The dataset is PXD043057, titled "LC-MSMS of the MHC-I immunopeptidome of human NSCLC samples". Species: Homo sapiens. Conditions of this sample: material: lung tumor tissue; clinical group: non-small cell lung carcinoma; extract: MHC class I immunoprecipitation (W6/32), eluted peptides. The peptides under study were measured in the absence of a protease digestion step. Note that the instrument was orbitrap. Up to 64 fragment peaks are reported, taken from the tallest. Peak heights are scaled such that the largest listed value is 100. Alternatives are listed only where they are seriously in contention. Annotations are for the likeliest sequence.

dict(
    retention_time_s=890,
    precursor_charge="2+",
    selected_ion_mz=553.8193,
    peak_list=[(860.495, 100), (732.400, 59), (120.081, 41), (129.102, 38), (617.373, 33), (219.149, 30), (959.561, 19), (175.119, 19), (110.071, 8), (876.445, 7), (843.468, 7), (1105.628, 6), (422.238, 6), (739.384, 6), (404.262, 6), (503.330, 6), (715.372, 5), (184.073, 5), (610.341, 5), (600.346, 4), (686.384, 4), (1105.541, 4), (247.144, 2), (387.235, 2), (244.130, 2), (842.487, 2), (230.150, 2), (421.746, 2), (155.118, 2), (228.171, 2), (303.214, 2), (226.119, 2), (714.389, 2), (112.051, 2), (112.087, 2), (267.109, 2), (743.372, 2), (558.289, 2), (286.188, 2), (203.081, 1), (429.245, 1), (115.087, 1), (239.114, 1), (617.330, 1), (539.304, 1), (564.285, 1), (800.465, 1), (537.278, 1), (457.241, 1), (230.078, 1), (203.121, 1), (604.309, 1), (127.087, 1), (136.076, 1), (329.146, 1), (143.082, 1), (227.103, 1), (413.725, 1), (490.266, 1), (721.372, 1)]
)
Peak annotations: y1 (175.119) | y2 (303.214) | y3 (404.262) | y4 (503.330) | y5 (617.373) | y6 (732.400) | y7 (860.495) | y8 (959.561) | b2 (247.144) | b4 (490.266) | b5 (604.309) | y2-17 (286.188) | y3-17 (387.235) | y5-17 (600.346) | y6-18 (714.389) | y6-17 (715.372) | y7-18 (842.487) | y7-17 (843.468) | y7-18^2 (421.746) | y7-17^2 (422.238) | a2 (219.149) | int VK (228.171) | int DN (230.078) | int TK (230.150) | int KD (244.130) | int DNV (329.146) | int VKDN (457.241) | immonium R-17 (112.087) | immonium F (120.081)
Likeliest peptide: FVKDNVTKR (confidence 99%)
PTMs: none; Calculated monoisotopic mass: 1105.6244 Da; Intensity explained: 76%; Source protein: Serine/threonine-protein phosphatase 6 regulatory ankyrin repeat subunit B (ANKRD44, Q8N8A2); Location: 627-635; Species: Homo sapiens; Observed mass: 1105.624 Da